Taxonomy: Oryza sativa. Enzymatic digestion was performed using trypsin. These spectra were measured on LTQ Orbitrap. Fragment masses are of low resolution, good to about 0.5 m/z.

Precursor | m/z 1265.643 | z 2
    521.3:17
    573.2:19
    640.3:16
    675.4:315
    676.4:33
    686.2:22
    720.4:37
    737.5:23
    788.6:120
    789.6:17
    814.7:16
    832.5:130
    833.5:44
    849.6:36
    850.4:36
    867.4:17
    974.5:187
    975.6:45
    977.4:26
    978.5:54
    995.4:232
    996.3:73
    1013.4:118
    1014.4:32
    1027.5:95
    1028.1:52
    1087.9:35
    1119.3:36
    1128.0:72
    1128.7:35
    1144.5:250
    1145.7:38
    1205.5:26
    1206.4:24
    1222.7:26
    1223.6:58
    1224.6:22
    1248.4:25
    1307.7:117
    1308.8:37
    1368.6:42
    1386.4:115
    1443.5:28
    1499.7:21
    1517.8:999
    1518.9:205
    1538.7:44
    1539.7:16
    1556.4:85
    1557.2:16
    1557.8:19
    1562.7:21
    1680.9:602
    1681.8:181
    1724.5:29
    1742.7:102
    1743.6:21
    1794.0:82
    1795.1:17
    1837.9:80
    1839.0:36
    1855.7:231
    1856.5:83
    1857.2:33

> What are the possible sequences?
FQGGSPYIYPLYGLGELPQGFAR
Assignment confidence: 99%

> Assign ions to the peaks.
m/z 675.4: y6
m/z 676.4: y6 13C
m/z 720.4: b7-NH3
m/z 788.6: y7
m/z 789.6: y7 13C
m/z 832.5: b8-H2O
m/z 974.5: y9
m/z 975.6: y9 13C
m/z 995.4: b9-H2O
m/z 1013.4: b9
m/z 1014.4: b9 13C
m/z 1027.5: y18^2
m/z 1128.0: y21^2
m/z 1144.5: y11
m/z 1145.7: y11 13C
m/z 1205.5: b11-H2O
m/z 1223.6: b11
m/z 1224.6: b11 13C
m/z 1307.7: y12
m/z 1308.8: y12 13C
m/z 1368.6: b12-H2O
m/z 1386.4: b12
m/z 1443.5: b13
m/z 1499.7: y14-H2O
m/z 1517.8: y14
m/z 1518.9: y14 13C
m/z 1538.7: b14-H2O
m/z 1556.4: b14
m/z 1680.9: y15
m/z 1681.8: y15 13C
m/z 1742.7: b16
m/z 1743.6: b16 13C
m/z 1794.0: y16
m/z 1795.1: y16 13C
m/z 1837.9: b17-H2O
m/z 1855.7: b17
m/z 1856.5: b17 13C